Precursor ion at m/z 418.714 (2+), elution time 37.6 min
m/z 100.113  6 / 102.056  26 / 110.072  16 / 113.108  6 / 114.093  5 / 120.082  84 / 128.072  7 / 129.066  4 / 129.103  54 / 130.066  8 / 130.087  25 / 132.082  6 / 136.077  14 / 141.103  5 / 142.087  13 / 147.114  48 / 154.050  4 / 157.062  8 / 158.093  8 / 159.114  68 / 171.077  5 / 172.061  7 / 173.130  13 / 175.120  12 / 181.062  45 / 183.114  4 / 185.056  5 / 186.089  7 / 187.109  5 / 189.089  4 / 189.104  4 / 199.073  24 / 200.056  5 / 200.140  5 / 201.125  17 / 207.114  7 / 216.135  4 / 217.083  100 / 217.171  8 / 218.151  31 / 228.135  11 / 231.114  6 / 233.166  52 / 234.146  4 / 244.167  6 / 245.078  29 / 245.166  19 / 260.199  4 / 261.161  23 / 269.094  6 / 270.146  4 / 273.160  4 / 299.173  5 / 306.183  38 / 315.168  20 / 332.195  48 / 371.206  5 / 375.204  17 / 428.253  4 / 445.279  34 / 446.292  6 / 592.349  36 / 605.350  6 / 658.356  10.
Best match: DEFINAK (0.99)
Molecular formula: C37H57N9O13
Explained intensity: 61%
Cleavages seen: 5 of 6
Protein match: ATP-binding cassette transporter (SNQ2, A0A1D8PQ95)
Location: 258-264
Observed mass: 835.413 Da
Residues whose order the peaks leave open: D1-E2
Ions assigned:
217.083  a2
120.082  imm(F)
129.103  y1-H2O
233.166  internal FI-CO
147.114  y1
332.195  y3
592.349  y5
445.279  y4
218.151  y2
245.078  b2
102.056  imm(E)
130.087  y1-NH3
261.161  internal FI
315.168  y3-NH3
201.125  y2-NH3
375.204  internal FIN
228.135  internal IN
158.093  internal NA-CO
186.089  internal NA
200.140  y2-H2O
299.173  internal INA
428.253  y4-NH3

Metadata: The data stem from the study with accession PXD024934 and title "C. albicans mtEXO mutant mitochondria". Organism of origin: Candida albicans. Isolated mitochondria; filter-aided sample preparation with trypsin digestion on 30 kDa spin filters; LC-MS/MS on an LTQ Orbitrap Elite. Sample conditions: material: isolated mitochondria; extract: FASP trypsin digest. The digest was prepared with trypsin. Spectra were acquired by HCD fragmentation; the instrument was LTQ Orbitrap Elite.